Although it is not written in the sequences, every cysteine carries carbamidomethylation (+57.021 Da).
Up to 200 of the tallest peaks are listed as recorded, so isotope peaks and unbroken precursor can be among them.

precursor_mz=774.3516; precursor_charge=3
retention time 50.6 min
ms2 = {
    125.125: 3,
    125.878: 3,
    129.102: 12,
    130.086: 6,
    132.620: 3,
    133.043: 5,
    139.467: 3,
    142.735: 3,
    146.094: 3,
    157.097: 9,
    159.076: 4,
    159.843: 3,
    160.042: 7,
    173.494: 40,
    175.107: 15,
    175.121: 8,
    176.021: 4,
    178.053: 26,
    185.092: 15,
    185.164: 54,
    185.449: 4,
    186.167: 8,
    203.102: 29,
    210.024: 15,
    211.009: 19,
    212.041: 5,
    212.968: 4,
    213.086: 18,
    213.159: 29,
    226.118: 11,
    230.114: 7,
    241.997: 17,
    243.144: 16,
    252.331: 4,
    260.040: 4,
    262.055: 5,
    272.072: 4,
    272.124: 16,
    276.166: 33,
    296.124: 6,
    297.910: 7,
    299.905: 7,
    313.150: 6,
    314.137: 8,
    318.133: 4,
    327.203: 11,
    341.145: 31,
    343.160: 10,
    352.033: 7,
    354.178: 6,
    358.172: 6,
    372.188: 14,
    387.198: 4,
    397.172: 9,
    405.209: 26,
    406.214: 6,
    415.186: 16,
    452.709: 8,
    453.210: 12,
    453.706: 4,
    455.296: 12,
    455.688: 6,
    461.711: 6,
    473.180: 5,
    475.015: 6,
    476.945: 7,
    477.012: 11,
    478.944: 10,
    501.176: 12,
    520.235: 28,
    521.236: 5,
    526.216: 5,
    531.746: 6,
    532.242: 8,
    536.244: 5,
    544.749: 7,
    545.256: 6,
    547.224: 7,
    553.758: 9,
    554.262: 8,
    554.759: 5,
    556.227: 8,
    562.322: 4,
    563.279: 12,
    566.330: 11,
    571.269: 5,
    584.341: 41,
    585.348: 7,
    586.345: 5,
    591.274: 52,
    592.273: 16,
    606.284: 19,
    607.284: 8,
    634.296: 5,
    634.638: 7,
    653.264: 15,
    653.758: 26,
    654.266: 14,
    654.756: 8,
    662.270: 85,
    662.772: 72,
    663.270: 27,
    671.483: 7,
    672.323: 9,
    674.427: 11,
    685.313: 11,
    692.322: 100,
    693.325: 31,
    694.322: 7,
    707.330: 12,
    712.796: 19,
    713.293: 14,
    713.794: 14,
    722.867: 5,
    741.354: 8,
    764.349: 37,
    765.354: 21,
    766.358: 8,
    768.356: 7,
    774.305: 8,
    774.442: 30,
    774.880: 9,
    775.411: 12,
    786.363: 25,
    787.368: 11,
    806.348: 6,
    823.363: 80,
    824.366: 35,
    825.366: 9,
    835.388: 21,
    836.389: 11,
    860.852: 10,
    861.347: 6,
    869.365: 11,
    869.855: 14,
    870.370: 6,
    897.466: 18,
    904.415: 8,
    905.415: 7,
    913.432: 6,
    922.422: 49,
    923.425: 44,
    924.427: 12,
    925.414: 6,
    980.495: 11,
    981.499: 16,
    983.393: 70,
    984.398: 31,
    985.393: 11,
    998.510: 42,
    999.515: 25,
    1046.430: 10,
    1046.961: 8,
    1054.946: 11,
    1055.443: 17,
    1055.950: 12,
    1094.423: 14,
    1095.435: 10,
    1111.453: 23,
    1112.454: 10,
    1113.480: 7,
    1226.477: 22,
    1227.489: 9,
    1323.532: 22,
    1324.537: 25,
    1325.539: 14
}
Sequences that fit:
- LVNKEPSETPDQCMTADETR (99%)
Modifications: only the fixed ones
Molecular formula: C93H153N27O38S2
Matched intensity: 60%
Cleavages seen: 16 of 19
Source protein: CD44 antigen (Cd44, P15379)
Position in protein: 748-767
Precursor neutral mass: 2320.033 Da
Termini: one end was not made by the enzyme
Order not shown by the fragments: L1-V2, P6-E8
Labelled peaks:
m/z 133.043: immonium C(cam)
m/z 157.097: PS-28 internal
m/z 175.121: y1
m/z 185.092: PS internal
m/z 185.164: a2
m/z 186.167: a2 iso1
m/z 213.086: PD internal
m/z 213.159: b2
m/z 243.144: NK internal
m/z 276.166: y2
m/z 296.124: EPS-18 internal
m/z 314.137: EPS internal
m/z 327.203: b3
m/z 341.145: PDQ internal
m/z 354.178: NKE-18 internal
m/z 372.188: NKE internal
m/z 387.198: y3-18
m/z 405.209: y3
m/z 406.214: y3 iso1
m/z 415.186: PSET internal
m/z 455.296: b4
m/z 501.176: PDQC internal
m/z 520.235: y4
m/z 521.236: y4 iso1
m/z 547.224: y9-18^2
m/z 556.227: y9^2
m/z 566.330: b5-18
m/z 584.341: b5
m/z 585.348: b5 iso1
m/z 591.274: y5
m/z 592.273: y5 iso1
m/z 653.264: y11-18^2
m/z 653.758: y11-17^2
m/z 662.270: y11^2
m/z 662.772: y11^2 iso1
m/z 663.270: y11^2 iso2
m/z 692.322: y6
m/z 693.325: y6 iso1
m/z 712.796: y12^2
m/z 713.293: y12^2 iso1
m/z 713.794: y12^2 iso2
m/z 768.356: parent-18^3
m/z 823.363: y7
m/z 824.366: y7 iso1
m/z 825.366: y7 iso2
m/z 860.852: y15-17^2
m/z 861.347: y15-17^2 iso1
m/z 869.365: y15^2
m/z 897.466: b8
m/z 980.495: b9-18
m/z 981.499: b9-17
m/z 983.393: y8
m/z 984.398: y8 iso1
m/z 985.393: y8 iso2
m/z 998.510: b9
m/z 999.515: b9 iso1
m/z 1046.430: y18-17^2
m/z 1054.946: y18^2
m/z 1055.443: y18^2 iso1
m/z 1055.950: y18^2 iso2
m/z 1094.423: y9-17
m/z 1095.435: y9-17 iso1
m/z 1111.453: y9
m/z 1112.454: y9 iso1
m/z 1226.477: y10
m/z 1227.489: y10 iso1
m/z 1323.532: y11
m/z 1324.537: y11 iso1
m/z 1325.539: y11 iso2

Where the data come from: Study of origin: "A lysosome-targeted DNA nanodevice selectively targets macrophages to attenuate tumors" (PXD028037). Origin (species): Mus musculus. Digested with trypsin. Setup: Orbitrap Fusion Lumos, HCD.